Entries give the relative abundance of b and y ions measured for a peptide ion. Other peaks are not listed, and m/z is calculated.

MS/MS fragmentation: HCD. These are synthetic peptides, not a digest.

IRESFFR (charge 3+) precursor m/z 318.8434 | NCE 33
175.119, 100 [y1] | 270.192, 11 [b2] | 322.187, 51 [y2] | 421.219, 13 [y6(2+)] | 469.256, 12 [y3] |
486.267, 8 [b4]

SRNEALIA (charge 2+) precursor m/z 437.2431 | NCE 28
203.139, 11 [y2] | 279.635, 4 [b5(2+)] | 336.177, 3 [b6(2+)] | 487.226, 4 [b4] | 558.263, 22 [b5] |
671.347, 100 [b6] | 784.431, 7 [b7]

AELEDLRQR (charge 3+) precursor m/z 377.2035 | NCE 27
175.119, 10 [y1] | 201.087, 12 [b2] | 286.685, 38 [y4(2+)] | 303.178, 2 [y2] | 344.198, 8 [y5(2+)] |
408.720, 16 [y6(2+)] | 465.262, 100 [y7(2+)] | 529.783, 35 [y8(2+)]

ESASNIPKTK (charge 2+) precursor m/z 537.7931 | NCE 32
147.113, 19 [y1] | 217.082, 8 [b2] | 248.160, 19 [y2] | 376.255, 4 [y3] | 394.237, 5 [y7(2+)] |
429.756, 5 [y8(2+)] | 473.308, 100 [y4] | 586.392, 13 [y5] | 700.435, 16 [y6] | 787.467, 26 [y7] |
858.504, 17 [y8] | 928.473, 3 [b9] | 945.536, 6 [y9]

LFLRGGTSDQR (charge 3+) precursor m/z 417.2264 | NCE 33
175.119, 11 [y1] | 261.160, 4 [b2] | 303.178, 100 [y2] | 418.204, 2 [y3] | 438.718, 3 [y8(2+)] |
495.260, 42 [y9(2+)] | 505.237, 4 [y4] | 568.794, 60 [y10(2+)] | 663.306, 1 [y6] | 720.327, 9 [y7]

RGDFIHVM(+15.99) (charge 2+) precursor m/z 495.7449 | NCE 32
166.053, 40 [y1] | 265.122, 18 [y2] | 329.157, 11 [b3] | 363.688, 94 [b6(2+)] | 389.184, 4 [y6(2+)] |
402.181, 6 [y3] | 413.222, 13 [b7(2+)] | 476.225, 17 [b4] | 589.309, 100 [b5] | 726.368, 43 [b6] |
777.360, 10 [y6] | 825.437, 5 [b7]

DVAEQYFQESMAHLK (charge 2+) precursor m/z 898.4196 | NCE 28
147.113, 17 [y1] | 215.103, 57 [b2] | 260.197, 23 [y2] | 286.140, 61 [b3] | 397.256, 34 [y3] |
415.182, 49 [b4] | 468.293, 24 [y4] | 543.241, 31 [b5] | 599.333, 15 [y5] | 627.303, 9 [y10(2+)] |
686.365, 40 [y6] | 691.332, 17 [y11(2+)] | 706.304, 34 [b6] | 755.853, 26 [y12(2+)] | 791.372, 54 [y13(2+)] |
815.408, 44 [y7] | 825.367, 3 [b14(2+)] | 840.906, 8 [y14(2+)] | 853.373, 10 [b7] | 943.467, 57 [y8] |
981.431, 4 [b8] | 1090.535, 100 [y9] | 1110.474, 4 [b9] | 1197.506, 3 [b10] | 1253.598, 67 [y10] |
1381.657, 24 [y11] | 1510.699, 4 [y12]

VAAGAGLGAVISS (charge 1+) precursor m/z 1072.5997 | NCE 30
171.113, 5 [b2] | 299.171, 41 [b4] | 370.208, 43 [b5] | 427.230, 47 [b6] | 540.314, 41 [b7] |
597.336, 78 [b8] | 668.373, 100 [b9] | 767.441, 46 [b10] | 880.525, 11 [b11] | 967.557, 7 [b12]

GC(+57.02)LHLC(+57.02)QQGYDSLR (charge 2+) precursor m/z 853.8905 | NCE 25
175.119, 12 [y1] | 218.059, 12 [b2] | 375.235, 41 [y3] | 468.202, 53 [b4] | 490.262, 6 [y4] |
581.286, 59 [b5] | 653.325, 6 [y5] | 688.822, 100 [y11(2+)] | 710.347, 29 [y6] | 741.317, 24 [b6] |
745.364, 41 [y12(2+)] | 825.380, 6 [y13(2+)] | 838.405, 6 [y7] | 869.376, 6 [b7] | 966.464, 24 [y8] |
997.434, 12 [b8] | 1126.495, 94 [y9] | 1239.579, 88 [y10] | 1332.546, 12 [b11] | 1376.638, 12 [y11]

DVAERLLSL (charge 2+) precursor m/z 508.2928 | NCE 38
132.102, 19 [y1] | 215.103, 19 [b2] | 219.134, 22 [y2] | 286.140, 3 [b3] | 571.283, 17 [b5] |
601.403, 10 [y5] | 684.367, 13 [b6] | 730.446, 14 [y6] | 797.452, 9 [b7] | 801.483, 100 [y7] |
884.484, 4 [b8]

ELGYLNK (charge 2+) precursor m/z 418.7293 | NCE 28
147.113, 13 [y1] | 243.134, 4 [b2] | 261.156, 45 [y2] | 269.155, 5 [y4(2+)] | 297.666, 4 [y5(2+)] |
354.208, 3 [y6(2+)] | 374.240, 69 [y3] | 537.303, 13 [y4] | 594.325, 100 [y5] | 707.409, 4 [y6]

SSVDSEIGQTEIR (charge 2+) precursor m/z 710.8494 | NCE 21
175.071, 7 [b2] | 175.119, 9 [y1] | 274.140, 4 [b3] | 288.203, 8 [y2] | 389.167, 18 [b4] |
417.246, 7 [y3] | 476.199, 6 [b5] | 516.770, 1 [y9(2+)] | 518.293, 18 [y4] | 574.283, 4 [y10(2+)] |
605.241, 22 [b6] | 623.817, 19 [y11(2+)] | 646.352, 13 [y5] | 667.333, 2 [y12(2+)] | 703.373, 100 [y6] |
718.325, 24 [b7] | 775.347, 5 [b8] | 816.457, 47 [y7] | 903.405, 7 [b9] | 945.500, 18 [y8] |
1004.453, 4 [b10] | 1032.532, 23 [y9] | 1133.496, 3 [b11] | 1147.559, 31 [y10] | 1246.580, 7 [b12]

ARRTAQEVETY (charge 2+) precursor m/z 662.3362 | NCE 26
182.081, 11 [y1] | 228.146, 2 [b2] | 283.129, 22 [y2] | 342.699, 3 [b6(2+)] | 384.247, 5 [b3] |
407.220, 39 [b7(2+)] | 412.171, 3 [y3] | 456.754, 16 [b8(2+)] | 521.275, 100 [b9(2+)] | 571.799, 38 [b10(2+)] |
1096.527, 5 [y9]